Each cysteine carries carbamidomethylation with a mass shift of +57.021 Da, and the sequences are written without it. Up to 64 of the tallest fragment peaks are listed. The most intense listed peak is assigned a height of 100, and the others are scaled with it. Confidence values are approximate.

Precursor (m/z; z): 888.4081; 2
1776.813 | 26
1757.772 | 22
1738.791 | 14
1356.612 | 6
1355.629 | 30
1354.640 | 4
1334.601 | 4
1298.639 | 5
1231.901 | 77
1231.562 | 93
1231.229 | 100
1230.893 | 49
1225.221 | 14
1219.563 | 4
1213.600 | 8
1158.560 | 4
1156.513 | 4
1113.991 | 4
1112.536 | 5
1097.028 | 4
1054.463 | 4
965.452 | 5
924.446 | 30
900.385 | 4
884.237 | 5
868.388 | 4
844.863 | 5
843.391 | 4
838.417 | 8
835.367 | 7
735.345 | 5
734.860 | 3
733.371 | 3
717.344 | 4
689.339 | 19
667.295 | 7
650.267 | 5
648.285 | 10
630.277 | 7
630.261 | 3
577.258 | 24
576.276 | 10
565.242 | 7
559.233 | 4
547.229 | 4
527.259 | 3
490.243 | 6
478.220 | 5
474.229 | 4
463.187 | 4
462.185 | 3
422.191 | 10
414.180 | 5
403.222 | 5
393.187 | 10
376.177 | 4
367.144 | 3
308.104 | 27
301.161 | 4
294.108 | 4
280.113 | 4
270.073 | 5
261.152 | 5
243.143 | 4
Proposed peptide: CFIGSTWSFISNN[Deamidated]NK, 70%; alternatively CFIGSTWSFISNNN[Deamidated]K, 10%; alternatively CFIGSTWSFISN[Deamidated]NNK, 5%
Too few site-determining ions to place the modification firmly.
Peak identities (best match):
243.143 → y2-H2O
261.152 → y2
280.113 → a2
308.104 → b2
376.177 → y3
478.220 → b4
547.229 → b5-H2O
565.242 → b5
577.258 → y5
648.285 → b6-H2O
734.860 → y13 2+
924.446 → y8
1355.629 → y12

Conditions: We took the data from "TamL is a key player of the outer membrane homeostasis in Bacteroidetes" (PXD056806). The sample was taken from Flavobacterium johnsoniae. The sample: medium: CYE medium. Proteins were subjected to digestion with trypsin. Data acquired on timsTOF Pro.